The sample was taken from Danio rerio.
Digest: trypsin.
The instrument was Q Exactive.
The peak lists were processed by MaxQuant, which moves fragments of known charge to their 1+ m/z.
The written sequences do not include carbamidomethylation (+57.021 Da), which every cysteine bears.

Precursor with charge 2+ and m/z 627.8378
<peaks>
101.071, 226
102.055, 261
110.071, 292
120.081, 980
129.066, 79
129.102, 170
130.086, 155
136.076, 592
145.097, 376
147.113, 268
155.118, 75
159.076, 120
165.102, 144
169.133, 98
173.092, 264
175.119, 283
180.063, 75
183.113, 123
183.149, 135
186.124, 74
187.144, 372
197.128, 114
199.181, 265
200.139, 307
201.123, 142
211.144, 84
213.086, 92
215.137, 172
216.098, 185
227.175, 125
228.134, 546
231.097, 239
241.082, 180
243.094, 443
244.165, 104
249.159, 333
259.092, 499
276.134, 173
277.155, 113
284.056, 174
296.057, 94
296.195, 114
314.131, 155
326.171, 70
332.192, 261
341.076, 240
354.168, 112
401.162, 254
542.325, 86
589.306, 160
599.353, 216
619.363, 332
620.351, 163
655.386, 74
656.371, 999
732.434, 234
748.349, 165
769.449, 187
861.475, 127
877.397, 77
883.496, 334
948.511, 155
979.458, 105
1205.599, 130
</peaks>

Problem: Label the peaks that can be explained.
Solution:
101.071: imm(Q)
102.055: a1
129.102: y1-H2O
130.086: y1-NH3
147.113: y1
228.134: internal IGG
231.097: a2
241.082: b2-H2O
259.092: b2
332.192: y3
354.168: b3-H2O
542.325: y5
599.353: y6
656.371: y7
769.449: y8
883.496: y9

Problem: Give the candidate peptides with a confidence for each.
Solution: {"EEINIGGPIGQK": "99%"}

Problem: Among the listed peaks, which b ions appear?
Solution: b2.